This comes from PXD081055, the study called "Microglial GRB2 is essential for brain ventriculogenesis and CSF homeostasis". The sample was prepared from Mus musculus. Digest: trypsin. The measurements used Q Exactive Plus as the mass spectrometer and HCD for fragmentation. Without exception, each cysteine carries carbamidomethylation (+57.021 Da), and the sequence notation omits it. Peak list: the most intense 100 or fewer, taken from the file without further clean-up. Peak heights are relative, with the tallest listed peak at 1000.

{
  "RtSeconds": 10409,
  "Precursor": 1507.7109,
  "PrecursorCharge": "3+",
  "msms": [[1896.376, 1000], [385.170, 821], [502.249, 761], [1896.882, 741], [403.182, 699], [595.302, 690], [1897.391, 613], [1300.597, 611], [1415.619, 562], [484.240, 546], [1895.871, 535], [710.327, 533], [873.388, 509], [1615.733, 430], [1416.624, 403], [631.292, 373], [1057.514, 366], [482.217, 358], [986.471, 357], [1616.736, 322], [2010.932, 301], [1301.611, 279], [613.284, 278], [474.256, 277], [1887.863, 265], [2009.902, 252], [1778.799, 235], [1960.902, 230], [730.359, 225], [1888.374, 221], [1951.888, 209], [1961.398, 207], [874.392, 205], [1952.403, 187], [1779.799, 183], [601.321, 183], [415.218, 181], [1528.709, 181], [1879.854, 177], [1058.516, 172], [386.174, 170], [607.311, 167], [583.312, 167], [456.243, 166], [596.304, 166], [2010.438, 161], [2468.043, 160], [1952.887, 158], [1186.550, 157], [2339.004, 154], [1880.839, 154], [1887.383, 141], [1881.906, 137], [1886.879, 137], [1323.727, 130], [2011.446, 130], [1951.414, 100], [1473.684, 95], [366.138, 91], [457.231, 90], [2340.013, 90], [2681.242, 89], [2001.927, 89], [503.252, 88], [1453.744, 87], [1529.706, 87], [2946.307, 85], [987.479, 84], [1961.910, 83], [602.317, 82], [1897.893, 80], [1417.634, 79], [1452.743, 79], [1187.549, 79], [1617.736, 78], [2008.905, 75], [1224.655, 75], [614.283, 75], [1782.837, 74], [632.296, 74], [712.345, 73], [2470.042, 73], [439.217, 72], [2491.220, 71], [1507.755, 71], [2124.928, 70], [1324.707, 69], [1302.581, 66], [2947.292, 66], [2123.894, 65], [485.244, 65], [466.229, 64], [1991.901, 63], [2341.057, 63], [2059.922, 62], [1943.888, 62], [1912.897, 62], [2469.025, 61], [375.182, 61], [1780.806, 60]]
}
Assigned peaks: b4-H2O at 385.170 | b4-H2O iso1 at 386.174 | b4 at 403.182 | internal DTVV at 415.218 | internal LVEN at 456.243 | a5 at 474.256 | y3 at 482.217 | b5-H2O at 484.240 | b5-H2O iso1 at 485.244 | b5 at 502.249 | b5 iso1 at 503.252 | b6-H2O at 583.312 | y4 at 595.302 | y4 iso1 at 596.304 | b6 at 601.321 | y5 at 710.327 | b7-H2O at 712.345 | b7 at 730.359 | y6 at 873.388 | y6 iso1 at 874.392 | y7 at 986.471 | y7 iso1 at 987.479 | y8 at 1057.514 | y8 iso1 at 1058.516 | y9 at 1186.550 | y9 iso1 at 1187.549 | y10 at 1300.597 | y10 iso1 at 1301.611 | y11 at 1415.619 | y11 iso1 at 1416.624 | y11 iso2 at 1417.634 | y12 at 1528.709 | y12 iso1 at 1529.706 | y13 at 1615.733 | y13 iso1 at 1616.736 | y13 iso2 at 1617.736 | y14 at 1778.799 | y14 iso1 at 1779.799 | y14 iso2 at 1780.806 | y15 at 1879.854 | y32-H2O²⁺ at 1886.879 | y32-H2O²⁺ iso1 at 1887.383 | y32²⁺ at 1895.871 | y32²⁺ iso1 at 1896.376 | y32²⁺ iso2 at 1896.882 | y32²⁺ iso3 at 1897.391 | y33-H2O²⁺ at 1951.414 | y33-NH3²⁺ at 1951.888 | y33-NH3²⁺ iso1 at 1952.403 | y16 at 2008.905 | y16 iso1 at 2009.902 | y17 at 2123.894 | y19 at 2339.004 | y19 iso1 at 2340.013 | y20 at 2468.043 | y20 iso1 at 2469.025 | y20 iso2 at 2470.042
Rank 1: VSDTVVEPYNATLSVHQLVENTDETYSIDNEALYDICFR with an M+1 precursor
Match probability: 80%